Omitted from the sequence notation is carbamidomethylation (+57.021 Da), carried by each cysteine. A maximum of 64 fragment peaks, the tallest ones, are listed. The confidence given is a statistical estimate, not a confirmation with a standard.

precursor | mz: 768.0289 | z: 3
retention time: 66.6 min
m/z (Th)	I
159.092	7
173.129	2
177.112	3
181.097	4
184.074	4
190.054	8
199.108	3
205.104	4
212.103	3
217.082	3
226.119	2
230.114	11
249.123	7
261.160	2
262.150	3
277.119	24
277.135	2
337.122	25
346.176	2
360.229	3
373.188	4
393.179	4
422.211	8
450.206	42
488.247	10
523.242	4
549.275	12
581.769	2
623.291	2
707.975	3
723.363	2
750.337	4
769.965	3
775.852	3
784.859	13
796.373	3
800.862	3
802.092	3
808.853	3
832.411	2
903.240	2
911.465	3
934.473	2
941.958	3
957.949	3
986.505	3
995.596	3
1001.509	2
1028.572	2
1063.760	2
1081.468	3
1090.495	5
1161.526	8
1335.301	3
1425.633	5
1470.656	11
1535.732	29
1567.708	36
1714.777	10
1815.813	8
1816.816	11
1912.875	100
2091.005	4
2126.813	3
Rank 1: FEIPTFPPGAQADDGRDPESR (confidence 90%)
Mods: none | Calculated monoisotopic mass: 2301.0662 Da | Mass error: -0.6 ppm | Intensity explained: 47% | Bond coverage: 9 of 20 | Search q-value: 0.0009 | Observed mass: 2301.065 Da | Order not shown by the fragments: F1-E2, P8-G9, A10-D17, P18-E19, S20-R21
Ion assignments: y2+ 262.150, y4+ 488.247, y14+ 1470.656, y15+ 1567.708, y16+ 1714.777, y17+ 1815.813, y18+ 1912.875, b2+ 277.119, b9+ 986.505, y15-NH3++ 775.852, b8-H2O+ 911.465, a2+ 249.123, internal PT-H2O 181.097, internal PT 199.108, internal ES 217.082, internal PGA 226.119, internal PTF 346.176, y17+ isotope 1816.816

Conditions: Sampled organism(s): Homo sapiens. Enzyme: none (no digestion step). The mass spectrometer used for acquisition was Q Exactive HF.